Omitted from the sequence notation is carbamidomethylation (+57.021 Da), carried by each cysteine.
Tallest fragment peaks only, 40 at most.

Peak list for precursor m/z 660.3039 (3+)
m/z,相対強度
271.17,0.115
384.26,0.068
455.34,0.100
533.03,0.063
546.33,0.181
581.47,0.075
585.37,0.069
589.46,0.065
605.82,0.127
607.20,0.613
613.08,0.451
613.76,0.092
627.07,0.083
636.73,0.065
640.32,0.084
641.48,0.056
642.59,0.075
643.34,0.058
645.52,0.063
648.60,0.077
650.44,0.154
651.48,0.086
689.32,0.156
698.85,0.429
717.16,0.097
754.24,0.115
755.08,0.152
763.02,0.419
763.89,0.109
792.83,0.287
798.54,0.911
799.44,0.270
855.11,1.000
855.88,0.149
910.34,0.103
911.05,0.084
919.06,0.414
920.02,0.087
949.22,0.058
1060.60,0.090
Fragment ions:
m/z 271.17: b3
m/z 384.26: b4
m/z 455.34: b5
m/z 585.37: b10-H2O++
m/z 605.82: y9++
m/z 613.08: y14+++
m/z 636.73: y15+++
m/z 643.34: y5-H2O
m/z 698.85: y10++
m/z 763.02: y11++
m/z 798.54: y12++
m/z 855.11: y13++
m/z 919.06: y14++
Best hit: AAQLAQWECEMKEQEK 0.99
Modifications: only the fixed ones
Elemental formula: C83H131N23O29S2
Calculated monoisotopic mass: 1977.8924 Da
Error: -1.3 ppm
Share of listed intensity explained: 55%
Backbone bonds with an ion: 7 of 15
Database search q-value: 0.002
From protein: Uncharacterized protein (Tb09.211.3000, Q38DK6)
Protein's organism: Trypanosoma brucei
Neutral mass: 1977.890 Da
Residues whose order the peaks leave open: E8-K16

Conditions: The sample derives from Trypanosoma brucei brucei TREU927. The sample: strain: TREU927; material: affinity-purified mitoribosomal small subunit assembly intermediate. Proteins were subjected to digestion with trypsin. The measurements were made on LTQ Orbitrap Elite. Fragment masses are of low resolution, good to about 0.5 m/z.